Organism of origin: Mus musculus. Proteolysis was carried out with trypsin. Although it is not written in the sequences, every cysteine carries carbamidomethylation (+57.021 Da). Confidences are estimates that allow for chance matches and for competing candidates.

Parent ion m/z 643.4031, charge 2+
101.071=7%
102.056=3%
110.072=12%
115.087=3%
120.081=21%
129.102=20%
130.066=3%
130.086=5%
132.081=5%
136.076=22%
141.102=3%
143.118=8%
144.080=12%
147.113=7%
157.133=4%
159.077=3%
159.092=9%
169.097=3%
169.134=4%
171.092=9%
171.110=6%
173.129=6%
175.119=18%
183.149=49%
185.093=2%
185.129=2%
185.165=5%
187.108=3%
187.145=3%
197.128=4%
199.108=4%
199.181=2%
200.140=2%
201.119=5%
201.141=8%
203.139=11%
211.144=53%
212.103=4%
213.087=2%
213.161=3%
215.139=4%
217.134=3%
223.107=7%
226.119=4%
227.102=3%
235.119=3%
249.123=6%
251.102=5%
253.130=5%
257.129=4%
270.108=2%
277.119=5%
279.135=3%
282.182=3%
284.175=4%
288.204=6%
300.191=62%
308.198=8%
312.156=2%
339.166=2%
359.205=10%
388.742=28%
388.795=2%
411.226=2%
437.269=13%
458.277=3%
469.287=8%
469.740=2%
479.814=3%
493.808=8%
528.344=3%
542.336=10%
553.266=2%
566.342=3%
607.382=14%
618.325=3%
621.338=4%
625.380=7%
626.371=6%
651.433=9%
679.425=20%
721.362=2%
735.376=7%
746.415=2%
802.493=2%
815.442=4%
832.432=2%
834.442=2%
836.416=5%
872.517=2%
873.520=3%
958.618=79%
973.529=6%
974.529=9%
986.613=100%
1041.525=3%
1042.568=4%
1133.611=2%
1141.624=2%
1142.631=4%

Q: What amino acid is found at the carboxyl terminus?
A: It is alanine (A).

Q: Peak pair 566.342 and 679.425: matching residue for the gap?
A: Taking the difference yields 113.083, in agreement with leucine or isoleucine (L/I), residue mass 113.084.

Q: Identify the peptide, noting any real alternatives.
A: ALQRPLPPLPLA
Match confidence: very high

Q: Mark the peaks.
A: 203.139 (y2+ +LA), 300.191 (y3+ +P), 607.382 (y6+ +PPL), 185.129 (b2+ +AL), 469.287 (b4+ +QR), 566.342 (b5+ +P), 679.425 (b6+ +L), 388.742 (b7++ +P), 873.520 (b8+ +P), 437.269 (b8++), 986.613 (b9+ +L), 493.808 (b9++), 542.336 (b10++ +P), 282.182 (y3-H2O+), 157.133 (a2+), 651.433 (a6+), 958.618 (a9+), 308.198 (internal PLP), 101.071 (imm Q)